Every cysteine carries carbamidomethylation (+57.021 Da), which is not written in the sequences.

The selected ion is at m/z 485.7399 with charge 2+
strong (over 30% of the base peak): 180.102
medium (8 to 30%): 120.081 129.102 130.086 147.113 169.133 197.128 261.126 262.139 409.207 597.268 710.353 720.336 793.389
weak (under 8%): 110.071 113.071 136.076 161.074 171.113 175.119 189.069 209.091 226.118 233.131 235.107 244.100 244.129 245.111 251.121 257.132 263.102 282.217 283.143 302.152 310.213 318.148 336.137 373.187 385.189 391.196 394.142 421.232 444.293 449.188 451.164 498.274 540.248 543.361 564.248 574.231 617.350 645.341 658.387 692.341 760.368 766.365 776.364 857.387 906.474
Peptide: LM(ox)IGMFDK - low; else LM(ox)LGMFDK - low
I/L variants: identical fragment masses.
Interpreted peaks for the first candidate: y5 = 597.268; y6 = 710.353; y2 = 262.139; y3 = 409.207; b2 = 261.126; y1 = 147.113; Imm-F = 120.081; y7-CH4SO = 793.389; y1-H2O = 129.102; b2-CH4SO = 197.128; y1-NH3 = 130.086; internal IGM = 302.152; y4 = 540.248; a2 = 233.131; y7 = 857.387; internal GM = 189.069; internal M(ox)IG = 318.148; internal GMFD = 451.164; y2-H2O = 244.129; internal FD = 263.102; internal GM-CO = 161.074; internal MFD = 394.142; internal GMF = 336.137; b5-CH4SO = 498.274; internal IG = 171.113; internal FD-CO = 235.107; y3-H2O = 391.196; b3-CH4SO = 310.213; y2-NH3 = 245.111; b7-CH4SO = 760.368; b6-CH4SO = 645.341; y6-H2O = 692.341; internal M(ox)IGM = 449.188

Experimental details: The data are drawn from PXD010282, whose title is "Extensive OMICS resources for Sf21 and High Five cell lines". The study's record names Spodoptera frugiperda and Trichoplusia ni. The sample: strain: Sf21; material: cells; extract: tryptic peptides, high pH reversed-phase prefractionated; method: MaxQuant Andromeda peak list, HCD FTMS. Proteolysis: trypsin. These are deconvoluted peaks, so an ion of higher charge, the precursor included, can appear at its 1+ m/z.